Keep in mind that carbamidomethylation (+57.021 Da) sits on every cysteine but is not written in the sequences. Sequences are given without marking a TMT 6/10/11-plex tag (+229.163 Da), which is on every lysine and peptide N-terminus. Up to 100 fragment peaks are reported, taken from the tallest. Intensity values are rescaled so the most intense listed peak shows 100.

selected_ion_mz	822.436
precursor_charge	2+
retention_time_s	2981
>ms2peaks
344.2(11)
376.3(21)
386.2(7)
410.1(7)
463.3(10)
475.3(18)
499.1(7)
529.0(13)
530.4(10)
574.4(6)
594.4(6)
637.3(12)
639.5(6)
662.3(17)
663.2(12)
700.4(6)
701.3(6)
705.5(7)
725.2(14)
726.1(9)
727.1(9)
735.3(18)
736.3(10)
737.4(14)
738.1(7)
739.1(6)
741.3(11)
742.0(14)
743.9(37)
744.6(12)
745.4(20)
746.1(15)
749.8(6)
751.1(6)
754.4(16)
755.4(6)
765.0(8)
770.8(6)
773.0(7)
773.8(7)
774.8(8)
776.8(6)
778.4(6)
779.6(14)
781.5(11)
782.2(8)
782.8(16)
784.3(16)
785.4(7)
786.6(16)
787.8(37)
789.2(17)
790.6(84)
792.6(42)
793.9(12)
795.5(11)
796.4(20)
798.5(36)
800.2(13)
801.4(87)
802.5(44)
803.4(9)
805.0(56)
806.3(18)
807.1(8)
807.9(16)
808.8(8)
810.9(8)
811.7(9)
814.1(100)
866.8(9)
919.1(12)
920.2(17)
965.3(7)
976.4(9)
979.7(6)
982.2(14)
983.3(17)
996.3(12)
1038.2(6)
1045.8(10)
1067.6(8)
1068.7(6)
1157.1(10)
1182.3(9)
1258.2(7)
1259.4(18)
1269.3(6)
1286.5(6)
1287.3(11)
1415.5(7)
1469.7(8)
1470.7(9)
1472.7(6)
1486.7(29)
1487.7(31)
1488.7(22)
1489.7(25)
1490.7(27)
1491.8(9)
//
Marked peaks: 376.3 [y1 +K], 463.3 [y2 +S], 594.4 [y3 +M], 725.2 [y4 +M], 386.2 [b1 +R], 662.3 [b3 +FE], 790.6 [b4 +Q], 965.3 [y6-17], 726.1 [y4 13C]
Plausible peptides:
1. RFEQEMMSK - strong, 90%
PTMs: only the fixed ones; Calculated monoisotopic mass: 1642.8577 Da; Matched intensity: 11%; Backbone bonds with an ion: 7 of 8; Source protein: STE20-like serine/threonine-protein kinase (SLK, Q9H2G2); Species: Homo sapiens; Order taken from the database: F2-E3

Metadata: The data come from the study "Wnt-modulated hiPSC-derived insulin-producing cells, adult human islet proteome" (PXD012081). Species of origin: Homo sapiens. Recorded for this sample: run type: fraction series; material: hiPSC-derived pancreatic endocrine cells and adult pancreatic islets (mixed in TMT pool); extract: basic pH reversed-phase peptide fraction. Proteins were proteolysed with trypsin. The fragmentation method was CID, and the measurements were made on Orbitrap Fusion. MS2 resolution: low (0.5 m/z tolerance).